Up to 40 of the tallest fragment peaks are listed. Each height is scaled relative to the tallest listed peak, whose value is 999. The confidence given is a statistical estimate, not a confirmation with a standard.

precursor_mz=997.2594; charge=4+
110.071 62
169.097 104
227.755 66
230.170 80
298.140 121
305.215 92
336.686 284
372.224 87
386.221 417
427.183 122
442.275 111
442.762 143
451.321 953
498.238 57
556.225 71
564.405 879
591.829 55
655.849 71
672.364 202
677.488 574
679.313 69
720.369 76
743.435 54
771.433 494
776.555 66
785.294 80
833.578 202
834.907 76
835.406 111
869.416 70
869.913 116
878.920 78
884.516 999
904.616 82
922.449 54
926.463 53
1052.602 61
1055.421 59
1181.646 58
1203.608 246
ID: [TMTpro]-HTEVLPAEEENDSLGADGTHGAGAMESAAGVLIK[TMTpro] isolated at M+1
Match confidence: 85%
Modifications: a TMTpro tag on the N-terminus and a TMTpro tag on K34
Elemental formula: C157[13C]14H276N42[15N]4O60S
Theoretical neutral mass: 3984.0032 Da
Cleavages seen: 15 of 33
Protein match: Enhancer of mRNA-decapping protein 4 (EDC4, Q6P2E9)
Protein positions: 474-507
Species: Homo sapiens
Measured neutral mass: 3985.008 Da (M+1 peak)
Peak identities: 110.071: imm H, 169.097: internal PA, 298.140: internal PAE, 305.215: whole tag, 336.686: b3 2+, 386.221: b4 2+, 427.183: internal PAEE, 442.275: b1, 442.762: b5 2+, 451.321: y1, 556.225: internal PAEEE, 564.405: y2, 655.849: b9 2+, 672.364: b3, 677.488: y3, 720.369: b10 2+, 743.435: a4, 771.433: b4, 776.555: y4, 833.578: y5, 834.907: b12 2+, 835.406: b12 2+ M+1, 869.416: b13-H2O 2+, 869.913: b13-NH3 2+, 884.516: b5, 904.616: y6, 1052.602: b7, 1181.646: b8

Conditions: The biological material was derived from Homo sapiens. The sample: material: cells. The proteins underwent trypsin digestion. Ion dissociation was performed by HCD.